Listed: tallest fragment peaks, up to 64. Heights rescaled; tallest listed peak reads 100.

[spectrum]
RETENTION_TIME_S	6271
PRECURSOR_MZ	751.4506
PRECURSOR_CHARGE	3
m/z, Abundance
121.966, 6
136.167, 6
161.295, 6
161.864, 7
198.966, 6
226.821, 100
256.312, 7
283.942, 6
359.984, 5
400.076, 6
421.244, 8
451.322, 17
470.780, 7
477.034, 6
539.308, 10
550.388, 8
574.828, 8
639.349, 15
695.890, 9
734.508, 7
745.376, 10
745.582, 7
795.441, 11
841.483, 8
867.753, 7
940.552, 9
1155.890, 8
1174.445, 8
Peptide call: (tmtpro)-GIHTQVHAELQALVK(tmtpro)
Conf.: confident, 99%
Calculated monoisotopic mass: 2251.3298 Da | Error: +0.1 ppm | Intensity explained: 37% | Backbone bonds with an ion: 10 of 14 | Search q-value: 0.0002 | From protein: ATP synthase subunit delta (atpH, Q6MGM4) | Protein positions: 22-36 | Protein's organism: Bdellovibrio bacteriovorus | Measured neutral mass: 2251.330 Da | Order not fixed by the main ion series: G1-Q5
Peaks accounted for: {"b5++": 421.244, "y1+": 451.322, "b6++": 470.780, "b7++": 539.308, "y2+": 550.388, "b8++": 574.828, "b9++": 639.349, "b10++": 695.890, "y4+": 734.508, "b12++": 795.441, "b5+": 841.483, "b6+": 940.552}

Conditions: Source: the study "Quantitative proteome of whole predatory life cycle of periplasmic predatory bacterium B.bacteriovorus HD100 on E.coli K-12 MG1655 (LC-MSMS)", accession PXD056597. organism=Bdellovibrio bacteriovorus HD100. The digestion used trypsin. Instrument | Orbitrap Fusion Lumos.